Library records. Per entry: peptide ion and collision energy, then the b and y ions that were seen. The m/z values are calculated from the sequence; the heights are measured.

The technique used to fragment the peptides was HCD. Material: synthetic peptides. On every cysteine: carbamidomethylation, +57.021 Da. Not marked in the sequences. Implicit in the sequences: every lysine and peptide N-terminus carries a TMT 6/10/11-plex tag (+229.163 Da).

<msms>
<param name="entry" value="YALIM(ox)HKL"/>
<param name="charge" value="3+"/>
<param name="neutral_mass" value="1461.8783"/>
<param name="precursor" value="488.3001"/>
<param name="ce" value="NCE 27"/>
<mz_values>577.355 626.419 489.360 690.439 313.713 387.231 837.474 464.271 132.102 443.773 666.399 245.184</mz_values>
<intensity_values>100 93 91 84 52 47 31 17 12 10 9 3</intensity_values>
<assignment>"b3" "y3" "y2" "b4" "y3++" "y4++" "b5" "b2" "y1" "y5++" "b7++" "y2++"</assignment>
</msms>

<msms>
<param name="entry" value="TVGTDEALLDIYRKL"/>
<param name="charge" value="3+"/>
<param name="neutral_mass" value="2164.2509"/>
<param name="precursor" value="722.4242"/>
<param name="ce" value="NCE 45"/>
<mz_values>331.218 703.382 461.308 832.425 489.360 903.462 430.286 404.766 487.308 921.608 588.355 1016.546 808.524 1036.635 1244.657 1149.719 731.945 667.424 1262.803 1333.840 323.234 518.821 575.363 645.461 868.493 1129.630 1462.883 132.102 631.905 839.982 1577.910 1678.958 1735.979</mz_values>
<intensity_values>100 92 73 68 55 53 43 29 27 24 19 16 13 12 12 11 7 6 5 5 4 4 4 4 4 3 3 2 2 2 2 2 2</intensity_values>
<assignment>"b1" "b5" "y5++" "b6" "y2" "b7" "b2" "y4++" "b3" "y5" "b4" "b8" "y4" "y6" "b10" "y7" "y10++" "y9++" "y8" "y9" "y3++" "y6++" "y7++" "y3" "y13++" "b9" "y10" "y1" "y8++" "y12++" "y11" "y12" "y13"</assignment>
</msms>

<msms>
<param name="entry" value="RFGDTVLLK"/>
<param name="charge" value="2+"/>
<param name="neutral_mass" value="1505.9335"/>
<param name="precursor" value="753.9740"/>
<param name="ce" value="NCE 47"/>
<mz_values>705.388 376.276 386.271 489.360 590.361 602.444 353.198 802.560 905.504 403.722 806.436 1018.588 533.340 1131.672 453.256 701.512</mz_values>
<intensity_values>100 83 50 32 19 19 12 9 8 7 6 6 5 5 4 4</intensity_values>
<assignment>"b4" "y1" "b1" "y2" "b3" "y3" "b4++" "y5" "b6" "b5++" "b5" "b7" "b2" "b8" "b6++" "y4"</assignment>
</msms>

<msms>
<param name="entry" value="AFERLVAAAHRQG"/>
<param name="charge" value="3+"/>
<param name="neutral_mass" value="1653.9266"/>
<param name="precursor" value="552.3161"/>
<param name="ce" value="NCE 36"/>
<mz_values>710.369 579.845 367.213 648.375 639.332 539.815 577.318 568.295 809.438 922.522 544.327 497.258 448.276 360.199 677.871 301.207 604.336 508.808 204.098 473.290</mz_values>
<intensity_values>100 80 76 76 64 52 46 40 40 36 32 30 24 22 20 18 16 14 10 10</intensity_values>
<assignment>"y7" "b9++" "b4++" "b10++" "y6" "y10++" "b3" "y5" "y8" "y9" "b8++" "y4" "b2" "y3" "y12++" "b1" "y11++" "b7++" "y2" "b6++"</assignment>
</msms>

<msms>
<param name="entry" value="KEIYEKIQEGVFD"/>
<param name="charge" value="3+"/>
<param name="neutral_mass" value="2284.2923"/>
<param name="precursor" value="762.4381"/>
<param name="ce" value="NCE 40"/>
<mz_values>358.739 281.113 739.963 953.566 925.056 415.281 796.505 561.334 860.534 716.471 1121.661 496.813 829.555 587.428 992.618 294.218 134.045</mz_values>
<intensity_values>100 76 76 72 48 39 39 33 31 30 26 22 19 17 13 11 7</intensity_values>
<assignment>"b2++" "y2" "b6++" "b10++" "b9++" "b3++" "b7++" "b5++" "b8++" "b2" "b5" "b4++" "b3" "b1" "b4" "b1++" "y1"</assignment>
</msms>

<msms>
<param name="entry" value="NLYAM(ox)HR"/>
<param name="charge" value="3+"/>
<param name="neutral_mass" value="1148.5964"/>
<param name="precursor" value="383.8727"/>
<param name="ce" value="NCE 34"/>
<mz_values>344.213 457.297 175.119 312.178 530.250 620.361 691.398 459.213 156.593 230.110 265.629 693.314</mz_values>
<intensity_values>100 93 27 24 19 18 9 7 3 2 2 2</intensity_values>
<assignment>"b1" "b2" "y1" "y2" "y4" "b3" "b4" "y3" "y2++" "y3++" "y4++" "y5"</assignment>
</msms>

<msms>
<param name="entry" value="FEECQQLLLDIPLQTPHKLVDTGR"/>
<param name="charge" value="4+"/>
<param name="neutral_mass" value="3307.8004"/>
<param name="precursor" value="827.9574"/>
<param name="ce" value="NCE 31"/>
<mz_values>845.994 1051.472 960.049 1016.591 635.324 333.188 795.354 902.536 1164.556 1073.133 923.413 564.332 626.372 506.281 1277.640 676.896 740.925 1129.675 1251.737 448.215 1505.751 797.467 175.119 377.239 602.026 660.367 1352.785 1618.835 547.283 577.846 678.063</mz_values>
<intensity_values>100 32 30 30 23 22 19 19 19 16 15 11 11 7 6 5 5 5 5 4 4 3 2 2 2 2 2 2 1 1 1</intensity_values>
<assignment>"y13++" "b6" "y15++" "y16++" "b3" "y3" "b4" "y14++" "b7" "y17++" "b5" "y13+++" "y9++" "b2" "b8" "y10++" "y11++" "y18++" "y9" "y4" "b10" "y12++" "y1" "b1" "y14+++" "y6" "y10" "b11" "y5" "y8++" "y16+++"</assignment>
</msms>

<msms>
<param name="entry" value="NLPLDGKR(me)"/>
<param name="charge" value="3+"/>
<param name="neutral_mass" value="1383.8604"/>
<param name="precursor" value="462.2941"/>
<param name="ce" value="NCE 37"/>
<mz_values>302.211 457.297 344.213 782.461 189.135 464.793 521.335 598.874 928.578 603.414 667.434 359.724 554.350</mz_values>
<intensity_values>100 39 22 21 19 12 5 4 4 3 3 2 1</intensity_values>
<assignment>"y3++" "b2" "b1" "b5" "y1" "y6++" "y7++" "b7++" "y6" "y3" "b4" "y4++" "b3"</assignment>
</msms>